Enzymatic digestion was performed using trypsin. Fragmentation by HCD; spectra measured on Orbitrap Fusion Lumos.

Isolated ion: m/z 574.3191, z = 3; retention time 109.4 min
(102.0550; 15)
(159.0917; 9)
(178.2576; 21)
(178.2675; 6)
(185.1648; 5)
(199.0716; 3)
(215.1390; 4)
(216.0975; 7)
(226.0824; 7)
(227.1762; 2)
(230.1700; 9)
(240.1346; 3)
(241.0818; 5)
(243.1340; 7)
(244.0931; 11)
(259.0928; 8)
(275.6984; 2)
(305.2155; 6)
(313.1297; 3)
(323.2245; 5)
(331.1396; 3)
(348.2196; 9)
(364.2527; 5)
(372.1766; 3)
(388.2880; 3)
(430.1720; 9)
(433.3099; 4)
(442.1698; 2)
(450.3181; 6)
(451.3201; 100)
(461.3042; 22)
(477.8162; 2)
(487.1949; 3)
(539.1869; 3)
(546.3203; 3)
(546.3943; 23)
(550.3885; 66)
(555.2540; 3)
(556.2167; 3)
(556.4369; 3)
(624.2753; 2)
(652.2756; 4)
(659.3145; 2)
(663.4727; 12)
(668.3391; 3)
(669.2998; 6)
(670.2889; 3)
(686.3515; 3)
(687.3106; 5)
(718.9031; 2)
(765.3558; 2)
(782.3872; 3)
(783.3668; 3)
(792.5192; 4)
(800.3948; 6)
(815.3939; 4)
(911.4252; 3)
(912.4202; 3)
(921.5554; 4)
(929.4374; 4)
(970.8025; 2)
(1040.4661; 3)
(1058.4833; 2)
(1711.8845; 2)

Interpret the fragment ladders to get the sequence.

For precursor m/z 574.3191 and charge 3+: neutral mass 1719.935 Da.

Reading from the C-terminal end, the y series starts at water plus a proton (19.018):
y1 451.3201: +432.3023 = K(+304.21)
y2 550.3885: +99.0684 = V
y3 663.4727: +113.0842 = L/I
y4 792.5192: +129.0465 = E
y5 921.5554: +129.0362 = E
Going from the last y ion to the whole peptide (MH+): 799.39 = a gap, left open

b ions read from the N-terminal end; the starting point is a proton (1.007):
b2 244.0931: +243.0858 = a gap consistent with D + Q, or E + N, or G + W
b3 430.1720: +186.0789 = W
b4 487.1949: +57.0229 = G
b6 687.3106: +200.1157 = a gap consistent with L/I + S, or T + V
b7 800.3948: +113.0842 = L/I
b8 929.4374: +129.0426 = E
b9 1058.4833: +129.0459 = E
Last b -> MH+ - H2O (whole peptide): 644.45 = a gap, left open

These singly charged ions give only part of the sequence: {243.0858}WG{200.1157}LEELVK(tmtpro). I and L are not distinguished.

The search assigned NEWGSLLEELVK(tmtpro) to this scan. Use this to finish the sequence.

The gap of 243.0858 is NE, calculated 243.086.
The gap of 200.1157 is SL, calculated 200.116.
Peptide mass: 1719.937 Da (calculated).

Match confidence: 99%
Peak labels:
- 451.3201: y1
- 550.3885: y2
- 275.6984: y2²⁺
- 663.4727: y3
- 792.5192: y4
- 921.5554: y5
- 244.0931: b2
- 430.1720: b3
- 487.1949: b4
- 687.3106: b6
- 800.3948: b7
- 929.4374: b8
- 1058.4833: b9
- 433.3099: y1-H2O
- 226.0824: b2-H2O
- 556.2167: b5-H2O
- 669.2998: b6-H2O
- 670.2889: b6-NH3
- 782.3872: b7-H2O
- 783.3668: b7-NH3
- 911.4252: b8-H2O
- 1040.4661: b9-H2O
- 216.0975: a2
- 659.3145: a6
- 215.1390: int. LE-CO
- 227.1762: int. LL
- 241.0818: int. EE-H2O
- 243.1340: int. LE
- 259.0928: int. EE
- 313.1297: int. WGS-H2O
- 331.1396: int. WGS
- 372.1766: int. LEE
- 102.0550: imm E
- 159.0917: imm W
- 305.2155: cleaved tag